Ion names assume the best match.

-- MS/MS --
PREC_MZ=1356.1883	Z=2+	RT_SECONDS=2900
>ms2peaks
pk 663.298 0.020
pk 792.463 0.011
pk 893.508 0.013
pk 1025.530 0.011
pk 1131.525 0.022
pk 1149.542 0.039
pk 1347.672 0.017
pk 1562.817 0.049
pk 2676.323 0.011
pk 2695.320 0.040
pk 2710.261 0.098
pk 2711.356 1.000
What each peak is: y7 = 792.46; y8 = 893.51; y15 = 1562.82; b6 = 663.30; b11 = 1149.54; b11-H2O = 1131.53; p-NH3(2+) = 1347.67; p = 2711.36
Match: FESGEITTANVPNNATTATLNFSLAK
Posterior probability: 60%
Other possibilities: something unlisted (40%)
Observed mass: 2710.362 Da

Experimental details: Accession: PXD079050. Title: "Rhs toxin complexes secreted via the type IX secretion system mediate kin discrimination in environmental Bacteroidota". Sample species: Chryseobacterium nematophagum. Sample conditions: material: culture supernatant (secreted proteins); genotype: wild type; time: overnight culture; extract: TCA precipitation. Proteins were proteolysed with trypsin. Mass spectrometer: timsTOF HT.